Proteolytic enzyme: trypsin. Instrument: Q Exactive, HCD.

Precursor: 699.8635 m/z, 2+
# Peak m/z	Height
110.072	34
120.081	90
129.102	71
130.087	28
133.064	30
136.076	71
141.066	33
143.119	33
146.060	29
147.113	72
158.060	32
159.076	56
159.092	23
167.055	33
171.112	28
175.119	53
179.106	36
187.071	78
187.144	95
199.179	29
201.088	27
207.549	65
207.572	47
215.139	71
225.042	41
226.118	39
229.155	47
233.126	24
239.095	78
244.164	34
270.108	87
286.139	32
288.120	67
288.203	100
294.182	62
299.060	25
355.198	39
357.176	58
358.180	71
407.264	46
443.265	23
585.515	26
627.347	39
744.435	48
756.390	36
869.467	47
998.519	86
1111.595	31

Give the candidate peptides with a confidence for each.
{"GETIEIEGYLFK": "99%"}

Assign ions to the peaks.
imm. F 120.081; y1-18 129.102; y1-17 130.087; imm. Y 136.076; y1 147.113; a2 159.076; b2 187.071; b3-18 270.108; b3 288.120; y2 294.182; y3 407.264; y5 627.347; y6 756.390; y7 869.467; y8 998.519; y9 1111.595

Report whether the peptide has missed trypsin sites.
Count: 0.

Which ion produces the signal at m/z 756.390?
Ion: y6. m/z: 756.390. Corresponds to the last 6 residues (EGYLFK), charge 1+.

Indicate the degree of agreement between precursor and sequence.
Calculated m/z 699.8612 implies an error of +3.3 ppm.

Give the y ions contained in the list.
y1, y2, y3, y5, y6, y7, y8 and y9.